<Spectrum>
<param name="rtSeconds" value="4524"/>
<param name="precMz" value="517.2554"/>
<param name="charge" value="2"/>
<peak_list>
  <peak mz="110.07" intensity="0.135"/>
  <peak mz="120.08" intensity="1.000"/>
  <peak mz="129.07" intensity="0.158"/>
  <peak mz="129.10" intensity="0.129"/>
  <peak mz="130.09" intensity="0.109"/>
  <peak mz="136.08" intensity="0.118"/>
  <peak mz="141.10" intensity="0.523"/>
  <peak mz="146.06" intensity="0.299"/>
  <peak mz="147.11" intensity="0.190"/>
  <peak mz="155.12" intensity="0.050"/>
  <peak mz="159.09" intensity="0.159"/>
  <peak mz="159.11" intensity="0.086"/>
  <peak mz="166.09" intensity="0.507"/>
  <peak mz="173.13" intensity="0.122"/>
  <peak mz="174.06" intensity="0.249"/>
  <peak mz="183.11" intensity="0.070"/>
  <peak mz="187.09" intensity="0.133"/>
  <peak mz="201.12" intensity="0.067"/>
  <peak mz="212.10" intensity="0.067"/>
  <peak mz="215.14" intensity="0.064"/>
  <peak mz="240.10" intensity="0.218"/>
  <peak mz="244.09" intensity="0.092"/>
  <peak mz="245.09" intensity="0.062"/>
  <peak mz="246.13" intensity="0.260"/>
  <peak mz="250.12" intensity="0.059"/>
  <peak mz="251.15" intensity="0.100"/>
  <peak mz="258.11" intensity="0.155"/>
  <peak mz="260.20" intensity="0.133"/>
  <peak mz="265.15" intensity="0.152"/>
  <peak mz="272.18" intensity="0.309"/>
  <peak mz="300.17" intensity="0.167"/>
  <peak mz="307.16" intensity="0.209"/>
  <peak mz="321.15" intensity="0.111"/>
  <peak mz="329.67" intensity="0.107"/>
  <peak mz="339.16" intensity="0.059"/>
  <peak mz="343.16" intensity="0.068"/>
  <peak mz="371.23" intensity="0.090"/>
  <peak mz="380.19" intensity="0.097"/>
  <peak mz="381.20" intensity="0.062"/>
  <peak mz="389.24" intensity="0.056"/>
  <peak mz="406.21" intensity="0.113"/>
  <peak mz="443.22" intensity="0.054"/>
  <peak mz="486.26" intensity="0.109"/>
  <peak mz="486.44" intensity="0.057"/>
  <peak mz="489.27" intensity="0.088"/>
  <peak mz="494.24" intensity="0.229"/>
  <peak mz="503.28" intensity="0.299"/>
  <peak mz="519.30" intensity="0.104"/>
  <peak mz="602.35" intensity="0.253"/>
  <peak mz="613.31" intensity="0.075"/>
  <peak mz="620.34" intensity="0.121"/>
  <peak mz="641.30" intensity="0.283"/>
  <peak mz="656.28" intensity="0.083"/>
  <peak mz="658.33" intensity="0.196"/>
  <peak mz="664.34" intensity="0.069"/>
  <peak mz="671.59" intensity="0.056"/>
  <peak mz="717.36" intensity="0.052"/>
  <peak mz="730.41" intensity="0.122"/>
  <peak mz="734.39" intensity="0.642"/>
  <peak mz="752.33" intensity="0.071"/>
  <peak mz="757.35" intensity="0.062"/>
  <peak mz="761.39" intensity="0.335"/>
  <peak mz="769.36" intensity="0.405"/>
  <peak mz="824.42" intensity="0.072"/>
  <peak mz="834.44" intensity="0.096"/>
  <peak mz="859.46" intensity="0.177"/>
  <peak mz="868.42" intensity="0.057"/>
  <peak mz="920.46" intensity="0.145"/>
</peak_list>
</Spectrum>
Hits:
- IHENFQVF (99%)
Modifications: none
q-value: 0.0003
Observed mass: 1032.496 Da
Peptide ends: one end was not made by the enzyme
Order taken from the database: I1-H2
Fragment ions: 110.07 imm(H), 120.08 imm(F), 166.09 y1, 251.15 b2, 265.15 y2, 321.15 b5(2+), 380.19 b3, 494.24 b4, 613.31 a5, 641.30 b5, 752.33 b6-17, 769.36 b6, 868.42 b7

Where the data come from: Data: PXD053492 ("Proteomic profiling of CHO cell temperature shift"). Species of origin: Cricetulus griseus. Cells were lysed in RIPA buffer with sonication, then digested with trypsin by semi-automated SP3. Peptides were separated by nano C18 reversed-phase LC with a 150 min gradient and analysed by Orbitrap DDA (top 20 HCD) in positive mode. Sample details: strain: CHO-K1 (monoclonal antibody producing); material: cells; medium: SFM-II; treatment: temperature shift to 31 °C. Proteolytic enzyme: trypsin. MS/MS on Orbitrap Eclipse, fragmentation by HCD.